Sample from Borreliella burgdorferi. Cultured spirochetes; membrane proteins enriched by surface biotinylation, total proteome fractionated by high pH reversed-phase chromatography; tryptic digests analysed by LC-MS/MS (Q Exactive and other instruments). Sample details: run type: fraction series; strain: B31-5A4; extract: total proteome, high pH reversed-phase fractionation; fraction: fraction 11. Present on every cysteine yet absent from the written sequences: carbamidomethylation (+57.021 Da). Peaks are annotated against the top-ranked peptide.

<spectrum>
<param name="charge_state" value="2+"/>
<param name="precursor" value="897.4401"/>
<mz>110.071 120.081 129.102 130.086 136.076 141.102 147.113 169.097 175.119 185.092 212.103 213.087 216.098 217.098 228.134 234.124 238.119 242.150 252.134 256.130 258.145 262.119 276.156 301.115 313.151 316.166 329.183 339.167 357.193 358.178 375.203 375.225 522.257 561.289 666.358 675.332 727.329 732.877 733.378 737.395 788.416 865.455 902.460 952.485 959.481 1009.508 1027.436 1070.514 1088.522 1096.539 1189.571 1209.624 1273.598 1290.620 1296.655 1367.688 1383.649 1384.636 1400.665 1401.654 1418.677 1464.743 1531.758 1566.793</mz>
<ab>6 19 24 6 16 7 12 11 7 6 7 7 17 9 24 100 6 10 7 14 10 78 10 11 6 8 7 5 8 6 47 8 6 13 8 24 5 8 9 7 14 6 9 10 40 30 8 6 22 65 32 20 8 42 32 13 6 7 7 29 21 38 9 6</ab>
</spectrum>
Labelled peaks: no ion series assigned
Possible sequences: no confident match